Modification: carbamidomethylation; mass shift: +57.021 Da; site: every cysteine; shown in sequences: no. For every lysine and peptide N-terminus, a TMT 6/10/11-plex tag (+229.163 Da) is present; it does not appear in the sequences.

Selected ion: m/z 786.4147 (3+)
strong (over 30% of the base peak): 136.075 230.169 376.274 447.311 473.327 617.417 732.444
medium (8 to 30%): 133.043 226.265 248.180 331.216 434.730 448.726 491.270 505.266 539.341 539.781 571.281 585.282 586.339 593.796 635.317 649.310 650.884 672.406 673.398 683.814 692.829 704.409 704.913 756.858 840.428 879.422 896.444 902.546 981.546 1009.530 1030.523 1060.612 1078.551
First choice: RDMYTICQSAGLDGLAK (confidence 0.99)
Modified residues: only the fixed ones | Calculated monoisotopic mass: 2356.2285 Da | Mass error: -2.6 ppm | Intensity explained: 61% | Protein: Transcription elongation factor SPT6 (SUPT6H, Q7KZ85) | Protein positions: 521-537
Peak annotations:
133.043 imm C(cam)
136.075 imm Y
230.169 intact tag
376.274 y1+
447.311 y2+
448.726 b5++
505.266 b6++
585.282 b7++
617.417 y4+
649.310 b8++
683.814 b9-H2O++
692.829 b9++
732.444 y5+
756.858 b11++
879.422 b5-NH3+
896.444 b5+
902.546 y7+
1009.530 b6+
1060.612 y9+

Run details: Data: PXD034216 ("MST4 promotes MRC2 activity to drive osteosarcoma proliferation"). Sample organism: Homo sapiens. Recorded for this sample: strain: SaOS-2; material: osteosarcoma cells; tmt mix: MST4 overexpression and empty vector control, three replicates each. Digestion protease: trypsin. Acquisition details: instrument Orbitrap Fusion, fragmentation HCD.